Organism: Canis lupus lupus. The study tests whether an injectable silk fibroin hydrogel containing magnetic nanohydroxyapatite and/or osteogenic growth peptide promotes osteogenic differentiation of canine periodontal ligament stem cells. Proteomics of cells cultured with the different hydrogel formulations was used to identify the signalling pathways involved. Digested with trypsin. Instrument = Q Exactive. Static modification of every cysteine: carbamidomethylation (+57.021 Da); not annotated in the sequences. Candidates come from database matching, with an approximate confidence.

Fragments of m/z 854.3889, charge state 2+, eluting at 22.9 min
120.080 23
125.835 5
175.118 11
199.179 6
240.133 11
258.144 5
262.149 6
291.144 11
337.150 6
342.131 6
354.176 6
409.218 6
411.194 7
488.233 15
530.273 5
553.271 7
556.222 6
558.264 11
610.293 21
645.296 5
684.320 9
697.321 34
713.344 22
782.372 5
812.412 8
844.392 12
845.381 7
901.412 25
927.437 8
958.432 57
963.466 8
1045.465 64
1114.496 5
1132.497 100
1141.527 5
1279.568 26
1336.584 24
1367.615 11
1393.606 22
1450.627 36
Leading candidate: GSLGGGFSSGGFSGGSFSR (0.65) or GSIGGGFSSGGFSGGSFSR (0.30)
Mass alone cannot separate the I and L versions.
Explained peaks, assuming the first:
| m/z | ion |
|---|---|
| 120.080 | imm F |
| 175.118 | y1+ |
| 240.133 | b3-H2O+ |
| 258.144 | b3+ |
| 262.149 | y2+ |
| 354.176 | b5-H2O+ |
| 409.218 | y3+ |
| 411.194 | b6-H2O+ |
| 553.271 | y5+ |
| 558.264 | b7-H2O+ |
| 610.293 | y6+ |
| 645.296 | b8-H2O+ |
| 697.321 | y7+ |
| 844.392 | y8+ |
| 845.381 | prec-H2O++ |
| 901.412 | y9+ |
| 958.432 | y10+ |
| 1045.465 | y11+ |
| 1114.496 | y12-H2O+ |
| 1132.497 | y12+ |
| 1279.568 | y13+ |
| 1336.584 | y14+ |
| 1393.606 | y15+ |
| 1450.627 | y16+ |